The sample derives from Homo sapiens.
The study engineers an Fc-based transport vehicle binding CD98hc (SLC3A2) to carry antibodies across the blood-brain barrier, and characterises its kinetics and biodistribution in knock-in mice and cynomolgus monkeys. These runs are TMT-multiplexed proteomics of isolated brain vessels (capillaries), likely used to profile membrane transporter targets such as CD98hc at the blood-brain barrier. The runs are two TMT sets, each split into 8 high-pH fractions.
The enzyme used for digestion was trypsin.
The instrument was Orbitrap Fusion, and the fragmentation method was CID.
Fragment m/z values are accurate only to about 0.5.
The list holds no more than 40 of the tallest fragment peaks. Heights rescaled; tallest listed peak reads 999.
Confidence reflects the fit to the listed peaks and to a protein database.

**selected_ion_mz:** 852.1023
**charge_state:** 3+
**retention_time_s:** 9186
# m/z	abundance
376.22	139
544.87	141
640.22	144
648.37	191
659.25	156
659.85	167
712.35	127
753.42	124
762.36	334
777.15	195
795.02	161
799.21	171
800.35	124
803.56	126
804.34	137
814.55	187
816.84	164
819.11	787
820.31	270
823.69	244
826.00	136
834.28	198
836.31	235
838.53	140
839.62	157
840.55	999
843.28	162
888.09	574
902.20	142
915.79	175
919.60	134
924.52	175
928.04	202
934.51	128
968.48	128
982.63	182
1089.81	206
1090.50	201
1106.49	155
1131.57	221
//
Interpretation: [+229.1629]-LGNGQFGEVWMGTWNGNTK[+229.1629]
Posterior probability: 90%
Modifications: a TMT 6/10/11-plex tag on the N-terminus and a TMT 6/10/11-plex tag on K19
Elemental formula: C109[13C]8H174N28[15N]2O32S
Calculated monoisotopic mass: 2553.2840 Da
Precursor error: +0.4 ppm
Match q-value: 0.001
Protein match: Tyrosine-protein kinase Fyn (FYN, P06241)
Location: 277-295
Protein's organism: Homo sapiens
Residues the ladder does not order: L1-V9, M11-T13, N17-T18
Matched peaks: 888.09 = b14-H2O++, 762.36 = y5, 1131.57 = b9, 1090.50 = b18++, 648.37 = y4, 982.63 = b16++, 795.02 = b13-H2O++, 659.25 = b10++, 1106.49 = y8 or y18++, 376.22 = y1, 804.34 = b13++, 712.35 = y10++